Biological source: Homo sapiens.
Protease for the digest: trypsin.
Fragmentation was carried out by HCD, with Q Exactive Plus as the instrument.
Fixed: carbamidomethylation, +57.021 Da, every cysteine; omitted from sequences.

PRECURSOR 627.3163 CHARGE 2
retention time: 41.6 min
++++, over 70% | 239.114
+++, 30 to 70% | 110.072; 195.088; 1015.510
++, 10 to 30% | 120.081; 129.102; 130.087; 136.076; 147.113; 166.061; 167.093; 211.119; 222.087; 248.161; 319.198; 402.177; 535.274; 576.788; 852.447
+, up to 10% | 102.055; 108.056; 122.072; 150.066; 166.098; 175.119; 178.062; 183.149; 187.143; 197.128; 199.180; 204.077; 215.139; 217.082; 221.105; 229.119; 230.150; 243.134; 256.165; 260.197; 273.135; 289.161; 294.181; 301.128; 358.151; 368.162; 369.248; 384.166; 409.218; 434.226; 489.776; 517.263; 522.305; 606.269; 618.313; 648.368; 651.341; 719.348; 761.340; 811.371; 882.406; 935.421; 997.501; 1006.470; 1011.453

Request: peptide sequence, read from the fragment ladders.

Precursor neutral mass is 1252.618 Da (m/z 627.3163, charge state 2+).

Reading the y ions from the C-terminus, with water plus a proton (19.018) as the start:
y1 147.113: +128.095 = K
y2 248.161: +101.048 = T
y3 319.198: +71.037 = A
y4 434.226: +115.028 = D
y5 535.274: +101.048 = T
y(n) 852.447: +317.173 = an unassigned stretch
y(n) 1015.510: +163.063 = Y
Interval from the last y ion to the full peptide (MH+): 238.12 = tentatively H + T, order unknown

With a proton (1.007) as the starting point, the b ladder from the N-terminus reads:
b2 239.114: +238.107 = tentatively H + T, order unknown
b3 402.177: +163.063 = Y
b5 606.269: +204.092 = tentatively F + G, order unknown
b6 719.348: +113.079 = L/I
b8 935.421: +216.073 = tentatively D + T, or E + S, order unknown
b9 1006.470: +71.049 = A
Going from the last b ion to the whole peptide (MH+ minus water): 229.14 = tentatively K + T, order unknown

Putting the steps together: [238.107]Y[204.092]LTDATK. This is not a full sequence. Mass does not tell L from I, so L stands for either.

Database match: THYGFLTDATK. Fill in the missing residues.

238.107 = TH (calculated 238.107)
204.092 = GF (calculated 204.090)
Peptide mass: 1252.609 Da (calculated).

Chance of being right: 90%
Annotation: 147.113 is y1, 248.161 is y2, 319.198 is y3, 434.226 is y4, 535.274 is y5, 852.447 is y8, 1015.510 is y9, 576.788 is y10²⁺, 239.114 is b2, 402.177 is b3, 606.269 is b5, 719.348 is b6, 935.421 is b8, 1006.470 is b9, 129.102 is y1-H2O, 130.087 is y1-NH3, 230.150 is y2-H2O, 517.263 is y5-H2O, 997.501 is y9-H2O, 221.105 is b2-H2O, 384.166 is b3-H2O, 211.119 is a2, 618.313 is precursor-H2O²⁺, 187.143 is int(LT-CO), 197.128 is int(LT-H2O), 215.139 is int(LT), 217.082 is int(TD), 273.135 is int(HY-CO), 301.128 is int(HY), 358.151 is int(HYG), 368.162 is int(YGF), 110.072 is immonium H, 120.081 is immonium F, 136.076 is immonium Y